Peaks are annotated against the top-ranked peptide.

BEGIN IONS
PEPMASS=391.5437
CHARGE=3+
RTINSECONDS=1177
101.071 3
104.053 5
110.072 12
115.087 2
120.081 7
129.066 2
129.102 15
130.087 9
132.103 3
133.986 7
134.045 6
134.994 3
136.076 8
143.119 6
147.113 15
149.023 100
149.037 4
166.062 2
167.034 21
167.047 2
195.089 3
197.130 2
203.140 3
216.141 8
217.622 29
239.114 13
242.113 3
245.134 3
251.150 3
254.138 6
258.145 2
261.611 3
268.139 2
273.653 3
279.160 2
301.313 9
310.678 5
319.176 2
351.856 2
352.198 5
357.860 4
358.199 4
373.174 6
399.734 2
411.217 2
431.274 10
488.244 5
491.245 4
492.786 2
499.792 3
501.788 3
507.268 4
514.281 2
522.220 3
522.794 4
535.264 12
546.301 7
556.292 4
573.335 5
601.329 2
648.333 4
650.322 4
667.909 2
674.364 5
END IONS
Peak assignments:
ion	m/z
y1	147.113
y4	431.274
y4²⁺	216.141
y5	546.301
y5²⁺	273.653
y7	674.364
y8²⁺	411.217
y10³⁺	357.860
b2	239.114
b3	352.198
b5	556.292
y1-H2O	129.102
y1-NH3	130.087
H immonium	110.072
F immonium	120.081
Best hit: THIFGADGARK
Assignment confidence: 0.99
Other possibilities: none close
Elemental formula: C51H81N17O15
Backbone bonds with an ion: 8 of 10
From protein: Iron-sulfur cluster transfer protein NUBPL (Nubpl, Q9CWD8)
Protein positions: 251-261
Observed mass: 1171.609 Da
Stretches of unproven order: G8-R10

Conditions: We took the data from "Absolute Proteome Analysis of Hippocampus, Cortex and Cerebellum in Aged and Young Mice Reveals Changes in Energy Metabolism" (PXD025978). The sample was sourced from Mus musculus. The sample: strain: C57BL/10J; extract: SDS lysate, MED FASP LysC and trypsin digest. enzyme=trypsin. Instrument: Q Exactive HF; fragmentation: HCD.